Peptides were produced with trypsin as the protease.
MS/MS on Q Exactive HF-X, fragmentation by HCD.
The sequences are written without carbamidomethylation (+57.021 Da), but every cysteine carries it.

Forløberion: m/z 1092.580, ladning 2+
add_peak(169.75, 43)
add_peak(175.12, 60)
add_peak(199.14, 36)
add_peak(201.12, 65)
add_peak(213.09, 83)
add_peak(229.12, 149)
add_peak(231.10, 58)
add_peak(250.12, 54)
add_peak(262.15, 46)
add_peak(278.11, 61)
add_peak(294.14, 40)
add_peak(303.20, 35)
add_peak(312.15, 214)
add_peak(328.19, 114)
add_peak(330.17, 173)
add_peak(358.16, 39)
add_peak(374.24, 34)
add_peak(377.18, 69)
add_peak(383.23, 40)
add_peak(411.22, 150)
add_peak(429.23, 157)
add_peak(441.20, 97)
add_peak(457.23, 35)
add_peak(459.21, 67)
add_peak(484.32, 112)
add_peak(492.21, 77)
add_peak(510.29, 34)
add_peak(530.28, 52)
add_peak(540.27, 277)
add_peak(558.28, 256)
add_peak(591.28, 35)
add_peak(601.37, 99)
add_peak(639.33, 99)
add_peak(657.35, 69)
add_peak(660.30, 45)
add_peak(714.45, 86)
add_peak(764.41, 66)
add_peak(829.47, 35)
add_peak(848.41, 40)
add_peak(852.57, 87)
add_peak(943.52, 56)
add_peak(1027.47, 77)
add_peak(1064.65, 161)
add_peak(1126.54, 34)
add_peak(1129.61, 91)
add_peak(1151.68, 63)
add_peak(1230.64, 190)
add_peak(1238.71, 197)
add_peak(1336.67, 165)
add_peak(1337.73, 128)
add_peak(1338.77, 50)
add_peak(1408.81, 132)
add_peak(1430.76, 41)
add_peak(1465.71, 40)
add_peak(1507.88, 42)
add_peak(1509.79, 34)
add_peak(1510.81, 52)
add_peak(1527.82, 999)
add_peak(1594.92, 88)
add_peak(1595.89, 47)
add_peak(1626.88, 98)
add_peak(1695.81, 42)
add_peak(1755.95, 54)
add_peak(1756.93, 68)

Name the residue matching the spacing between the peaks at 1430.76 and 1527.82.
The difference is 97.06, which corresponds to proline (P), residue mass 97.05.

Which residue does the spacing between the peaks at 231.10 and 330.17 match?
gap=99.07; residue=valine (V); residue mass=99.07

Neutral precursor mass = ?
Evaluating 2 × (m/z − 1.00728) gives 2183.145 Da.

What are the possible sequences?
ETVVEVPTVTWNDIGGLAGVK
Posterior probability: 0.99

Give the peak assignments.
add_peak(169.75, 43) none
add_peak(175.12, 60) none
add_peak(199.14, 36) VV internal
add_peak(201.12, 65) TV internal
add_peak(213.09, 83) b2-H2O
add_peak(229.12, 149) VE internal
add_peak(231.10, 58) b2
add_peak(250.12, 54) none
add_peak(262.15, 46) none
add_peak(278.11, 61) none
add_peak(294.14, 40) none
add_peak(303.20, 35) y3
add_peak(312.15, 214) b3-H2O
add_peak(328.19, 114) VVE internal
add_peak(330.17, 173) b3
add_peak(358.16, 39) none
add_peak(374.24, 34) y4
add_peak(377.18, 69) none
add_peak(383.23, 40) none
add_peak(411.22, 150) b4-H2O
add_peak(429.23, 157) b4
add_peak(441.20, 97) none
add_peak(457.23, 35) none
add_peak(459.21, 67) none
add_peak(484.32, 112) none
add_peak(492.21, 77) none
add_peak(510.29, 34) none
add_peak(530.28, 52) a5
add_peak(540.27, 277) b5-H2O
add_peak(558.28, 256) b5
add_peak(591.28, 35) none
add_peak(601.37, 99) y7
add_peak(639.33, 99) b6-H2O
add_peak(657.35, 69) b6
add_peak(660.30, 45) none
add_peak(714.45, 86) y8
add_peak(764.41, 66) y15++
add_peak(829.47, 35) y9
add_peak(848.41, 40) none
add_peak(852.57, 87) none
add_peak(943.52, 56) y10
add_peak(1027.47, 77) none
add_peak(1064.65, 161) none
add_peak(1126.54, 34) none
add_peak(1129.61, 91) y11
add_peak(1151.68, 63) none
add_peak(1230.64, 190) y12
add_peak(1238.71, 197) none
add_peak(1336.67, 165) none
add_peak(1337.73, 128) none
add_peak(1338.77, 50) none
add_peak(1408.81, 132) none
add_peak(1430.76, 41) y14
add_peak(1465.71, 40) none
add_peak(1507.88, 42) none
add_peak(1509.79, 34) none
add_peak(1510.81, 52) none
add_peak(1527.82, 999) y15
add_peak(1594.92, 88) none
add_peak(1595.89, 47) none
add_peak(1626.88, 98) y16
add_peak(1695.81, 42) none
add_peak(1755.95, 54) none
add_peak(1756.93, 68) none

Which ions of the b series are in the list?
b2, b3, b4, b5 and b6.

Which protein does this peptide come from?
Uncharacterized protein (Esi_0010_0010, D8LBW0), residues 486 to 506.